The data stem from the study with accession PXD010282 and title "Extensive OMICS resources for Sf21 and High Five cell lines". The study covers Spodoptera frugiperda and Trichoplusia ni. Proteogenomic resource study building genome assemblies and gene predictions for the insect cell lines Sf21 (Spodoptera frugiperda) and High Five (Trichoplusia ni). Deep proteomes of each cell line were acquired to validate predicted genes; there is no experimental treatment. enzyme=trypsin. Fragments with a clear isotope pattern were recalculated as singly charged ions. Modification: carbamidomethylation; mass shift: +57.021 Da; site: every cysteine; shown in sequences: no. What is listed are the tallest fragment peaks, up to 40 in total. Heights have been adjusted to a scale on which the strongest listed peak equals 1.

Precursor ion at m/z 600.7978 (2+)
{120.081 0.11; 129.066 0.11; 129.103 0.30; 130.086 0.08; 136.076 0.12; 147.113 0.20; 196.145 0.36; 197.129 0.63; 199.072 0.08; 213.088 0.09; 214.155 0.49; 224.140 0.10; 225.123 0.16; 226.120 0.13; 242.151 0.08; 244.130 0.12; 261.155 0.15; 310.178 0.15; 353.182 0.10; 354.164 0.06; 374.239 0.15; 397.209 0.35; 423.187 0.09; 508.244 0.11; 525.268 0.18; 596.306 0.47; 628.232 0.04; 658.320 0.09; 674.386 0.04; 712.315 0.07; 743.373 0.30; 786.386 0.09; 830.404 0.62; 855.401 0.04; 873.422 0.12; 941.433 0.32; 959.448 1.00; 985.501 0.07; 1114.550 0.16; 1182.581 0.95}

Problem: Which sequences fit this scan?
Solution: QIESFAQSYK (firm)

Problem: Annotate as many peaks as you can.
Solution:
  120.081 immonium F
  129.103 y_1-H2O
  130.086 y_1-NH3
  136.076 immonium Y
  147.113 y_1
  214.155 a_2
  224.140 b_2-H2O
  225.123 b_2-NH3
  242.151 b_2
  310.178 y_2
  353.182 b_3-H2O
  354.164 b_3-NH3
  397.209 y_3
  508.244 y_4-NH3
  525.268 y_4
  596.306 y_5
  658.320 b_6-H2O
  743.373 y_6
  786.386 b_7-H2O
  830.404 y_7
  941.433 y_8-H2O
  959.448 y_8